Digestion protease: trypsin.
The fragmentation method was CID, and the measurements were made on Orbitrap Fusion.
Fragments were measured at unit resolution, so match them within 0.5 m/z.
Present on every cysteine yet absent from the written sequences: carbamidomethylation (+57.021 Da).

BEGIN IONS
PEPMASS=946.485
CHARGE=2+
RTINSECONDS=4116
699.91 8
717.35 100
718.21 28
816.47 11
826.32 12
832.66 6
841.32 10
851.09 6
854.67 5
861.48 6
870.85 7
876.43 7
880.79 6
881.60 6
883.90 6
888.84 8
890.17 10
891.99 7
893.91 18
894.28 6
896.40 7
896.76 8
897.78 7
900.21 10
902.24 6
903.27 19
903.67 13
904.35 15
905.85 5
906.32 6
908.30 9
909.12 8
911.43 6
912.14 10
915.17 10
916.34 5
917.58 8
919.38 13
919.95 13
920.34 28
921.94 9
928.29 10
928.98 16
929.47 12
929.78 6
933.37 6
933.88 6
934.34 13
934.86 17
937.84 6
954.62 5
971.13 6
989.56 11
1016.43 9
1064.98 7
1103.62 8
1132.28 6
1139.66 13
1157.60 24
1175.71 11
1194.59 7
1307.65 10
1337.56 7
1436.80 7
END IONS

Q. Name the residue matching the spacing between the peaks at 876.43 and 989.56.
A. A residue mass of 113.08, that of leucine or isoleucine (L/I), matches the observed gap of 113.13.

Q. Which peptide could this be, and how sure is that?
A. QLTLEGFSLSVPADQMR (98%)

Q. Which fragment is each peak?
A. 717.35 is y6 | 718.21 is y6 iso1 | 1157.60 is b11-18 | 989.56 is b9 | 1175.71 is b11 | 816.47 is y7 | 1307.65 is y12 | 1016.43 is y9 | 1103.62 is y10 | 1436.80 is y13 | 876.43 is b8